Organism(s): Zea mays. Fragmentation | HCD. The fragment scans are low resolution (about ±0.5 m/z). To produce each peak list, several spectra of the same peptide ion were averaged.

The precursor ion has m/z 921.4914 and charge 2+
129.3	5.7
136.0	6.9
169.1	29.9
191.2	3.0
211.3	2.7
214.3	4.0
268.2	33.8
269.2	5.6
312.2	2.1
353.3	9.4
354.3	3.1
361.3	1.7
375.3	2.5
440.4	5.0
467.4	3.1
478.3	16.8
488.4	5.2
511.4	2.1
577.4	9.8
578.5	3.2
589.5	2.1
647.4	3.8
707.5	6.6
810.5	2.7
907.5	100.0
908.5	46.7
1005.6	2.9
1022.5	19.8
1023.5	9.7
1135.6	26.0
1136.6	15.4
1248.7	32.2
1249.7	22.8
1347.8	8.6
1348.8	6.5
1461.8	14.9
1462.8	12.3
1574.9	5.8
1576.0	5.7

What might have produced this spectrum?
PAVINVIIDPYAGAESGR
Confidence: 0.99
Also possible: none in contention

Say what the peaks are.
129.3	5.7 [n/a]
136.0	6.9 [Y immonium]
169.1	29.9 [b(2)]
191.2	3.0 [n/a]
211.3	2.7 [n/a]
214.3	4.0 [y(2)-18]
268.2	33.8 [b(3)]
269.2	5.6 [n/a]
312.2	2.1 [n/a]
353.3	9.4 [a(4)]
354.3	3.1 [n/a]
361.3	1.7 [n/a]
375.3	2.5 [n/a]
440.4	5.0 [n/a]
467.4	3.1 [a(5)]
478.3	16.8 [b(5)-17]
488.4	5.2 [n/a]
511.4	2.1 [n/a]
577.4	9.8 [b(6)-17]
578.5	3.2 [b(6)-17 iso1]
589.5	2.1 [n/a]
647.4	3.8 [y(7)]
707.5	6.6 [b(7)]
810.5	2.7 [y(8)]
907.5	100.0 [y(9)]
908.5	46.7 [y(9) iso1]
1005.6	2.9 [y(10)-17]
1022.5	19.8 [y(10)]
1023.5	9.7 [y(10) iso1]
1135.6	26.0 [y(11)]
1136.6	15.4 [y(11) iso1]
1248.7	32.2 [y(12)]
1249.7	22.8 [y(12) iso1]
1347.8	8.6 [y(13)]
1348.8	6.5 [y(13) iso1]
1461.8	14.9 [y(14)]
1462.8	12.3 [y(14) iso1]
1574.9	5.8 [y(15)]
1576.0	5.7 [y(15) iso1]